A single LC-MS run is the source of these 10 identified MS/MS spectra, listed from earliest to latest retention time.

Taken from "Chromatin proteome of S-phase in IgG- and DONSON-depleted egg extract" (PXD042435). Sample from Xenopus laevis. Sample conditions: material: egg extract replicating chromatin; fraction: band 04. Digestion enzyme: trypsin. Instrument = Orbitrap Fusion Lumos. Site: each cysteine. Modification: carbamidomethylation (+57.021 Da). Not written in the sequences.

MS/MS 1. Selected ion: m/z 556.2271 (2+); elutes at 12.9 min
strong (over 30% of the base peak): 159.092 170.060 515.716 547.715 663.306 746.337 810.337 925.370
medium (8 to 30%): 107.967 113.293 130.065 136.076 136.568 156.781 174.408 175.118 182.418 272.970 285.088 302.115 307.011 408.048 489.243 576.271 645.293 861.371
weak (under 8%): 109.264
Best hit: WDM[Oxidation]SSENAR, 0.99
Modifications: oxidation on M3 | Calculated mass: 1110.4400 Da | Precursor error: -0.3 ppm | Explained intensity: 55% | Residues whose order the peaks leave open: E6-A8
Peak identities: imm W 159.092 | y8+ 925.370 | y6+ 663.306 | parent-NH3++ 547.715 | y7+ 810.337 | y8-CH4SO+ 861.371 | y5+ 576.271 | b2+ 302.115 | y4+ 489.243 | y1+ 175.118 | y6-H2O+ 645.293

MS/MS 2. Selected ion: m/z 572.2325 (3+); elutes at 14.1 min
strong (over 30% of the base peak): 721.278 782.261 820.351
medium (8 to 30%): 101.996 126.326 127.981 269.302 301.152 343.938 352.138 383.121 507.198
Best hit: KGDGESM[Oxidation]VLCDGCDR, 0.90
Modifications: oxidation on M7 | Calculated mass: 1713.6757 Da | Precursor error: +0.0 ppm | Explained intensity: 76% | Residues whose order the peaks leave open: K1-D3, G4-M7, C10-D11, G12-R15
Peak identities: y6+ 782.261 | b8+ 820.351 | b7+ 721.278 | y6-NH3++ 383.121 | y4+ 507.198 | b7-H2O++ 352.138 | b3+ 301.152

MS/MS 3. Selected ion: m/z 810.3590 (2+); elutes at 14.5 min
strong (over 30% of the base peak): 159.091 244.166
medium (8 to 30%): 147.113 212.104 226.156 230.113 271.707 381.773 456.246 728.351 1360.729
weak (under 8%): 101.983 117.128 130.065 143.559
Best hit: QTWTNNM[Oxidation]SNAPDPK, 0.90
Modifications: oxidation on M7 | Calculated mass: 1618.7046 Da | Precursor error: -0.7 ppm | Explained intensity: 78% | Residues whose order the peaks leave open: Q1-T2, W3-M7, S8-A10, P11-D12
Peak identities: y2+ 244.166 | imm W 159.091 | y4+ 456.246 | b2+ 230.113 | y2-H2O+ 226.156 | b2-H2O+ 212.104 | y1+ 147.113 | y7+ 728.351

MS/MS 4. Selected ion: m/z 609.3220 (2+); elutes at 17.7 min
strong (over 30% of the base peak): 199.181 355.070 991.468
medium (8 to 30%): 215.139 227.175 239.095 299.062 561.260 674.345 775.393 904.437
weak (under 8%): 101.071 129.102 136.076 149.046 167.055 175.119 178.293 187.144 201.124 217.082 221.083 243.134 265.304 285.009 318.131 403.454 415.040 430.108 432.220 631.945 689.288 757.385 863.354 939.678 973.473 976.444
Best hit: LISETLEQER, 0.99
Modifications: none | Calculated mass: 1216.6299 Da | Precursor error: -0.4 ppm | Explained intensity: 62% | Residues whose order the peaks leave open: Q8-E9
Peak identities: y8+ 991.468 | a2+ 199.181 | y6+ 775.393 | b2+ 227.175 | y4+ 561.260 | y5+ 674.345 | int. TL 215.139 | y7+ 904.437 | y1+ 175.119 | int. SE 217.082 | int. LE 243.134 | y3+ 432.220 | int. IS 201.124 | int. TL-CO 187.144 | y6-H2O+ 757.385 | int. SET 318.131 | imm Q 101.071

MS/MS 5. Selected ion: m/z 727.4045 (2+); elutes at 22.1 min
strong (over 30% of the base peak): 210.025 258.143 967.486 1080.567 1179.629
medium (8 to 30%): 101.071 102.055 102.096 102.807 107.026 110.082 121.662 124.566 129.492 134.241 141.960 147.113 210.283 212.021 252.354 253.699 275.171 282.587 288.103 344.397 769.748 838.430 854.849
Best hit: RLPDDLQELVQK, 0.90
Modifications: none | Calculated mass: 1452.7936 Da | Precursor error: +0.6 ppm | Explained intensity: 39% | Residues whose order the peaks leave open: R1-Q7
Peak identities: b8+ 967.486 | b10+ 1179.629 | y2-NH3+ 258.143 | b9+ 1080.567 | y2+ 275.171 | b7+ 838.430 | y1+ 147.113 | imm Q 101.071 | imm E 102.055

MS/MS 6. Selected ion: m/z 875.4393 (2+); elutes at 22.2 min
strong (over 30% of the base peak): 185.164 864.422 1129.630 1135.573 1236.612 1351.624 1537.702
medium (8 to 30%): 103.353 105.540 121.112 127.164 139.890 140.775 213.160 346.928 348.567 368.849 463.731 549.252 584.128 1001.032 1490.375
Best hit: VLDADTGTITTIDCVR, 0.90
Modifications: only the fixed ones | Calculated mass: 1748.8615 Da | Precursor error: +1.5 ppm | Explained intensity: 52% | Residues whose order the peaks leave open: V1-L2, D3-D5, G7-I9, T10-I12, D13-R16
Peak identities: y7+ 864.422 | y10+ 1135.573 | y11+ 1236.612 | a2+ 185.164 | y14+ 1537.702 | b2+ 213.160 | y4+ 549.252

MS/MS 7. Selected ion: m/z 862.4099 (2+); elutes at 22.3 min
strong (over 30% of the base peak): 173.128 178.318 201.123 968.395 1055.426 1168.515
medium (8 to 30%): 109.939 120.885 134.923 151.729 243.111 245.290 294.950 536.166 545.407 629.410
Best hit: SLINQLSGGEDDFNSK, 0.90
Modifications: none | Calculated mass: 1722.8061 Da | Precursor error: -0.5 ppm | Explained intensity: 49% | Residues whose order the peaks leave open: S1-L2, I3-Q5, G8-K16
Peak identities: y10+ 1055.426 | b2+ 201.123 | a2+ 173.128 | y11+ 1168.515 | y9+ 968.395 | int. NQ 243.111

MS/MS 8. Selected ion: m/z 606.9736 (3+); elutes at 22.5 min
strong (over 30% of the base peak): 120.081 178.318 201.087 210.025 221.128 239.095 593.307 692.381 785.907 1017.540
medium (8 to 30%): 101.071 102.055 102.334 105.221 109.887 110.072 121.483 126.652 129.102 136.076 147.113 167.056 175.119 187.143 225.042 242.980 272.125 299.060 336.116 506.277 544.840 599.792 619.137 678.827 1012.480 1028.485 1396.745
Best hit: TFTLDHSPEVVSMVTR, 0.99
Modifications: none | Calculated mass: 1817.8982 Da | Precursor error: +0.4 ppm | Explained intensity: 44% | Residues whose order the peaks leave open: T1-F2, T3-L4, D5-S7, P8-E9, M13-T15
Peak identities: a2+ 221.128 | y5+ 593.307 | y9+ 1017.540 | imm F 120.081 | y6+ 692.381 | y14++ 785.907 | y1+ 175.119 | b9+ 1028.485 | y4+ 506.277 | y12++ 678.827 | imm E 102.055 | imm H 110.072

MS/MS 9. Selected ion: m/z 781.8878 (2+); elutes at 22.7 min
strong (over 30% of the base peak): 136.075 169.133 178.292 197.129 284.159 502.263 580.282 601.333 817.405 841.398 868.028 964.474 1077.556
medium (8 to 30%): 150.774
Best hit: SDSPVLFTDVPTER, 0.90
Modifications: none | Calculated mass: 1561.7624 Da | Precursor error: -0.9 ppm | Explained intensity: 64% | Residues whose order the peaks leave open: S1-V5, T8-D9, P11-R14
Peak identities: y8+ 964.474 | y9+ 1077.556 | y5+ 601.333 | y7+ 817.405 | int. PV-CO 169.133 | y4+ 502.263 | int. PV 197.129 | int. SPV 284.159

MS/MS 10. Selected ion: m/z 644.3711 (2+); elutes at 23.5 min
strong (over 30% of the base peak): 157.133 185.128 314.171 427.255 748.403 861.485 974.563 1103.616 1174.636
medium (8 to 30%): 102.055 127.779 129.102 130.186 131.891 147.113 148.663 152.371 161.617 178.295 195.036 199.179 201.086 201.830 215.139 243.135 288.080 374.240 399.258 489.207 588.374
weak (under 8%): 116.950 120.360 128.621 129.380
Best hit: IAELICTLNIK, 0.99
Modifications: only the fixed ones | Calculated mass: 1286.7268 Da | Precursor error: +0.7 ppm | Explained intensity: 76% | Residues whose order the peaks leave open: I1-A2, T7-L8, N9-I10
Peak identities: b2+ 185.128 | b3+ 314.171 | y6+ 748.403 | y7+ 861.485 | a2+ 157.133 | y9+ 1103.616 | y8+ 974.563 | b4+ 427.255 | int. TL 215.139 | y5+ 588.374 | int. EL 243.135 | y1+ 147.113 | y3+ 374.240 | y1-H2O+ 129.102 | int. AE 201.086 | a4+ 399.258 | imm E 102.055